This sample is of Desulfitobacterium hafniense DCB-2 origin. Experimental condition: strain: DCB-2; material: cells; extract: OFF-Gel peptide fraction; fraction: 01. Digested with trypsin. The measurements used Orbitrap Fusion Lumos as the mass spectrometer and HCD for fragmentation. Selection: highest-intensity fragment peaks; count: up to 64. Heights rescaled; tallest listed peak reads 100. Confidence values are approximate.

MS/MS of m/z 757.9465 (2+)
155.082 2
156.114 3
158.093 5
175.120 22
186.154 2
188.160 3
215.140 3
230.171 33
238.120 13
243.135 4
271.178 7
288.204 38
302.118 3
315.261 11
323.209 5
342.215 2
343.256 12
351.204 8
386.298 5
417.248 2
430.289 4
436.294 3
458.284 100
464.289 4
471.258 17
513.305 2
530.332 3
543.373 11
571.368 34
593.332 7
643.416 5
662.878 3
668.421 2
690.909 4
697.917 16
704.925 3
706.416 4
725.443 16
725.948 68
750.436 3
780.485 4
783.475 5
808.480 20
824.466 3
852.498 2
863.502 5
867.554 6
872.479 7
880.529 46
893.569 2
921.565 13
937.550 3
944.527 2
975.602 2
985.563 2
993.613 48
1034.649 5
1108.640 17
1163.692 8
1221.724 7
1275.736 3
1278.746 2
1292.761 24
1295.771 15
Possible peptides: {"[+229.1629]-LDIPGM[+15.9949]ILEIR": 0.99}
Formula: C65[13C]4H120N15[15N]O19S
Calculated mass: 1513.8741 Da
Precursor mass error: +2.9 ppm
Bond coverage: 10 of 10
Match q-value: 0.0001
Residues the ladder does not order: none
Explained peaks:
* 175.120 = y1
* 288.204 = y2
* 417.248 = y3
* 530.332 = y4
* 643.416 = y5
* 944.527 = y8
* 343.256 = b1
* 458.284 = b2
* 571.368 = b3
* 668.421 = b4
* 725.443 = b5
* 872.479 = b6
* 985.563 = b7
* 158.093 = y1-NH3
* 271.178 = y2-NH3
* 513.305 = y4-NH3
* 783.475 = y7-CH4SO
* 880.529 = y8-CH4SO
* 993.613 = y9-CH4SO
* 1108.640 = y10-CH4SO
* 808.480 = b6-CH4SO
* 921.565 = b7-CH4SO
* 1034.649 = b8-CH4SO
* 1163.692 = b9-CH4SO
* 315.261 = a1
* 430.289 = a2
* 543.373 = a3
* 725.948 = precursor-CH4SO^2
* 302.118 = int. PGM[+15.9949]
* 230.171 = tag ion